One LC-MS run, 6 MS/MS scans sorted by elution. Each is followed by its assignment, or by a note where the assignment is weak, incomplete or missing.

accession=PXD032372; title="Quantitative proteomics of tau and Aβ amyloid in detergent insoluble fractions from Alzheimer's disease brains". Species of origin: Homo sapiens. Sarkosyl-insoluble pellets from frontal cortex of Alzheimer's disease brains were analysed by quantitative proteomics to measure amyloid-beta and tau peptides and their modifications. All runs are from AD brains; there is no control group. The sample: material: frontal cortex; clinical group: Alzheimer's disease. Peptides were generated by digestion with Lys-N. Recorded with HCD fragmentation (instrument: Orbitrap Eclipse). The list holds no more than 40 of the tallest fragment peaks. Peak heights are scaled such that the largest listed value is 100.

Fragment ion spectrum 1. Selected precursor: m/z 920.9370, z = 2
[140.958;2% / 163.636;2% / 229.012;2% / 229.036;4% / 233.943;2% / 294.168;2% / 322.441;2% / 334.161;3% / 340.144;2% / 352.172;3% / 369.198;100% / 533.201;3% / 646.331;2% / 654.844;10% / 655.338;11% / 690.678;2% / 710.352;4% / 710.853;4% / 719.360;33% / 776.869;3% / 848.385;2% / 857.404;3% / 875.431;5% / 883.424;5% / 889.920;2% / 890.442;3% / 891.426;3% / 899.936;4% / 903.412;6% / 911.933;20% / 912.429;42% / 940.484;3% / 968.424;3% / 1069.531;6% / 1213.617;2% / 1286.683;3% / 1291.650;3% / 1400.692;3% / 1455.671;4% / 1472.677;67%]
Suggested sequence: KC(cam)DEPILSNRSGDHRG [0.90]
Source protein: Phosphatidylethanolamine-binding protein 1 (PEBP1, P30086) | Location: 132-147 | Order taken from the database: K1-C2, P5-R10, S11-D13, H14-R15
Identified fragments:
[140.958;2% [unknown] / 163.636;2% [unknown] / 229.012;2% [unknown] / 229.036;4% [unknown] / 233.943;2% [unknown] / 294.168;2% [HR internal] / 322.441;2% [unknown] / 334.161;3% [unknown] / 340.144;2% [unknown] / 352.172;3% [y3-17] / 369.198;100% [y3] / 533.201;3% [b4] / 646.331;2% [y12-17^2] / 654.844;10% [y12^2] / 655.338;11% [unknown] / 690.678;2% [unknown] / 710.352;4% [y13-18^2] / 710.853;4% [y13-17^2] / 719.360;33% [y13^2] / 776.869;3% [y14^2] / 848.385;2% [y15-17^2] / 857.404;3% [unknown] / 875.431;5% [unknown] / 883.424;5% [b15^2] / 889.920;2% [unknown] / 890.442;3% [unknown] / 891.426;3% [unknown] / 899.936;4% [unknown] / 903.412;6% [unknown] / 911.933;20% [prec-18^2] / 912.429;42% [prec-17^2] / 940.484;3% [unknown] / 968.424;3% [y9-17] / 1069.531;6% [unknown] / 1213.617;2% [b10] / 1286.683;3% [unknown] / 1291.650;3% [y12-17] / 1400.692;3% [unknown] / 1455.671;4% [b13-17] / 1472.677;67% [b13]]

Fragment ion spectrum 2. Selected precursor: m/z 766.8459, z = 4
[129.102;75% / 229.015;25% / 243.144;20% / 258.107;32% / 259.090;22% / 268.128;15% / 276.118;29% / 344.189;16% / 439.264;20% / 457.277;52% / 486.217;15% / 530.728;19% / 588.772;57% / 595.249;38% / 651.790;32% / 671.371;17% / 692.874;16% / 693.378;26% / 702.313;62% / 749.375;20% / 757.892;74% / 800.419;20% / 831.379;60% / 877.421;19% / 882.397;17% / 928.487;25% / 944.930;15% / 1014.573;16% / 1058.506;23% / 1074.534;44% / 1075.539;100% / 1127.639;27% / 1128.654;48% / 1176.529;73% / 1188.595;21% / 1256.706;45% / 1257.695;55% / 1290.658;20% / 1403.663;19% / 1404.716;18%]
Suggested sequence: KM(ox)EFHDQQELTPSTAEPSDQKEKESE [0.90]
Source protein: Microtubule-associated protein 2 (MAP2, P11137) | Location: 158-183 | Order taken from the database: K1-Q8, P12-E16, P17-D19, K21-E26
Identified fragments:
[129.102;75% [unknown] / 229.015;25% [unknown] / 243.144;20% [unknown] / 258.107;32% [unknown] / 259.090;22% [unknown] / 268.128;15% [unknown] / 276.118;29% [unknown] / 344.189;16% [unknown] / 439.264;20% [unknown] / 457.277;52% [unknown] / 486.217;15% [PSTAE internal] / 530.728;19% [b8^2] / 588.772;57% [y10^2] / 595.249;38% [b9^2] / 651.790;32% [b10^2] / 671.371;17% [unknown] / 692.874;16% [unknown] / 693.378;26% [unknown] / 702.313;62% [b11^2] / 749.375;20% [y6] / 757.892;74% [unknown] / 800.419;20% [unknown] / 831.379;60% [y15^2] / 877.421;19% [y7] / 882.397;17% [unknown] / 928.487;25% [unknown] / 944.930;15% [b16^2] / 1014.573;16% [unknown] / 1058.506;23% [unknown] / 1074.534;44% [unknown] / 1075.539;100% [unknown] / 1127.639;27% [unknown] / 1128.654;48% [unknown] / 1176.529;73% [y10] / 1188.595;21% [unknown] / 1256.706;45% [unknown] / 1257.695;55% [unknown] / 1290.658;20% [unknown] / 1403.663;19% [unknown] / 1404.716;18% [unknown]]

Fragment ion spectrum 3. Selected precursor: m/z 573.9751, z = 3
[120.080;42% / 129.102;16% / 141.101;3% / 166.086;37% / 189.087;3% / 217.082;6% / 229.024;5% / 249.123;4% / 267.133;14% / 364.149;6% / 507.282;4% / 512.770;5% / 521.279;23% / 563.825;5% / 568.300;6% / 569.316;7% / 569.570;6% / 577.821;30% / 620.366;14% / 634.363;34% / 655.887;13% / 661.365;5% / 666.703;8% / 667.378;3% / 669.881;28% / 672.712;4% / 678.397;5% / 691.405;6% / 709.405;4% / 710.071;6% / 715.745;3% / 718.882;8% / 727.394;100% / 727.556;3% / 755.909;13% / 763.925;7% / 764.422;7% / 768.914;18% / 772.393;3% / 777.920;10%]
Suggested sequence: KRTNQRGAEILADTF [0.90]
Source protein: N(G),N(G)-dimethylarginine dimethylaminohydrolase 1 (DDAH1, O94760) | Location: 144-158 | Order taken from the database: K1-E9
Identified fragments:
[120.080;42% [F immonium] / 129.102;16% [unknown] / 141.101;3% [unknown] / 166.086;37% [y1] / 189.087;3% [DT-28 internal] / 217.082;6% [DT internal] / 229.024;5% [unknown] / 249.123;4% [y2-18] / 267.133;14% [y2] / 364.149;6% [y3-18] / 507.282;4% [unknown] / 512.770;5% [b9-17^2] / 521.279;23% [b9^2] / 563.825;5% [unknown] / 568.300;6% [prec-17^3] / 569.316;7% [unknown] / 569.570;6% [unknown] / 577.821;30% [b10^2] / 620.366;14% [unknown] / 634.363;34% [b11^2] / 655.887;13% [unknown] / 661.365;5% [unknown] / 666.703;8% [unknown] / 667.378;3% [unknown] / 669.881;28% [b12^2] / 672.712;4% [unknown] / 678.397;5% [unknown] / 691.405;6% [unknown] / 709.405;4% [unknown] / 710.071;6% [unknown] / 715.745;3% [unknown] / 718.882;8% [b13-17^2] / 727.394;100% [b13^2] / 727.556;3% [unknown] / 755.909;13% [unknown] / 763.925;7% [unknown] / 764.422;7% [unknown] / 768.914;18% [b14-18^2] / 772.393;3% [unknown] / 777.920;10% [b14^2]]

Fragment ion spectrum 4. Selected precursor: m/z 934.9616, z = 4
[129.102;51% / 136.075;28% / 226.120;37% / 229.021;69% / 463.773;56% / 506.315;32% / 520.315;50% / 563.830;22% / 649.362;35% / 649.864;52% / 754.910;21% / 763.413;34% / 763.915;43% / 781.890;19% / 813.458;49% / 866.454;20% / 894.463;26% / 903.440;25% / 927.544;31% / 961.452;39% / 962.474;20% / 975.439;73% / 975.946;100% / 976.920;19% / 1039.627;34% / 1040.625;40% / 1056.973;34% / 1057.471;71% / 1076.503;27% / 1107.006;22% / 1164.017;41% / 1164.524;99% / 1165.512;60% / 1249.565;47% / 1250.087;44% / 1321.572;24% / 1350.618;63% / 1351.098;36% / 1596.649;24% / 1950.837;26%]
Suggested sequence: KQRITADLLSNGIDVYPQKEFDEDSEDRLVNE [0.90]
Source protein: Septin-9 (SEPTIN9, Q9UHD8) | Location: 458-489 | Order taken from the database: K1-D7, N11-G12, P17-K19, E20-D24, S25-E32
Identified fragments:
[129.102;51% [unknown] / 136.075;28% [Y immonium] / 226.120;37% [unknown] / 229.021;69% [unknown] / 463.773;56% [b8^2] / 506.315;32% [unknown] / 520.315;50% [b9^2] / 563.830;22% [b10^2] / 649.362;35% [b12^2] / 649.864;52% [b12^2 iso1] / 754.910;21% [b14-17^2] / 763.413;34% [b14^2] / 763.915;43% [b14^2 iso1] / 781.890;19% [unknown] / 813.458;49% [b7] / 866.454;20% [unknown] / 894.463;26% [unknown] / 903.440;25% [unknown] / 927.544;31% [unknown] / 961.452;39% [y8] / 962.474;20% [unknown] / 975.439;73% [y16^2] / 975.946;100% [y16^2 iso1] / 976.920;19% [unknown] / 1039.627;34% [b9] / 1040.625;40% [b9 iso1] / 1056.973;34% [y17^2] / 1057.471;71% [y17^2 iso1] / 1076.503;27% [unknown] / 1107.006;22% [unknown] / 1164.017;41% [y19^2] / 1164.524;99% [y19^2 iso1] / 1165.512;60% [unknown] / 1249.565;47% [unknown] / 1250.087;44% [unknown] / 1321.572;24% [unknown] / 1350.618;63% [unknown] / 1351.098;36% [unknown] / 1596.649;24% [y13] / 1950.837;26% [unknown]]

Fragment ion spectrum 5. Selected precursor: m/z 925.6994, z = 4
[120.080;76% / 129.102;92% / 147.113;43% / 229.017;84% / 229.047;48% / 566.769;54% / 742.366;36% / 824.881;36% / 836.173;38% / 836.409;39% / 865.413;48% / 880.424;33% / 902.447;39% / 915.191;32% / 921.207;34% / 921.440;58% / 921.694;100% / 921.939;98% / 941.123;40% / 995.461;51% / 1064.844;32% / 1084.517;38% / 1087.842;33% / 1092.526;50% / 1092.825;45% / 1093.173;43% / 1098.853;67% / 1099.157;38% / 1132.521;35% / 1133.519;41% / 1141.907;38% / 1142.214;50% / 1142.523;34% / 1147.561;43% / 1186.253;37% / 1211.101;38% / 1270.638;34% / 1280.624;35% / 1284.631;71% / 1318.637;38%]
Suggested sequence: KDDNPNLPRLVRPEVDVMC(cam)TAFHDNEETFLK [0.60]
Identified fragments:
[120.080;76% [F immonium] / 129.102;92% [y1-18] / 147.113;43% [y1] / 229.017;84% [unknown] / 229.047;48% [unknown] / 566.769;54% [y9^2] / 742.366;36% [unknown] / 824.881;36% [unknown] / 836.173;38% [unknown] / 836.409;39% [unknown] / 865.413;48% [unknown] / 880.424;33% [y7] / 902.447;39% [b23^3] / 915.191;32% [unknown] / 921.207;34% [prec-18^4] / 921.440;58% [prec-17^4] / 921.694;100% [prec-17^4 iso1] / 921.939;98% [prec-17^4 iso2] / 941.123;40% [unknown] / 995.461;51% [y8] / 1064.844;32% [b27^3] / 1084.517;38% [unknown] / 1087.842;33% [unknown] / 1092.526;50% [unknown] / 1092.825;45% [unknown] / 1093.173;43% [unknown] / 1098.853;67% [unknown] / 1099.157;38% [unknown] / 1132.521;35% [y9] / 1133.519;41% [y9 iso1] / 1141.907;38% [unknown] / 1142.214;50% [unknown] / 1142.523;34% [unknown] / 1147.561;43% [b29^3] / 1186.253;37% [unknown] / 1211.101;38% [b21^2] / 1270.638;34% [unknown] / 1280.624;35% [unknown] / 1284.631;71% [b22^2] / 1318.637;38% [unknown]]

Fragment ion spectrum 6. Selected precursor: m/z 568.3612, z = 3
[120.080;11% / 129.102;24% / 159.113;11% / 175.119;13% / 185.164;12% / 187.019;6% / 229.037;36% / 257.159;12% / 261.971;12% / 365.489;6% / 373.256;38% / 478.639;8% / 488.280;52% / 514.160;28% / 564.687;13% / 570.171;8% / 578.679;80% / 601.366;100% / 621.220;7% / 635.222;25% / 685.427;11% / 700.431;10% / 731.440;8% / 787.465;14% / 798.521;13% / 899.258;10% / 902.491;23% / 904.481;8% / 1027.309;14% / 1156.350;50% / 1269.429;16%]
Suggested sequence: no reliable match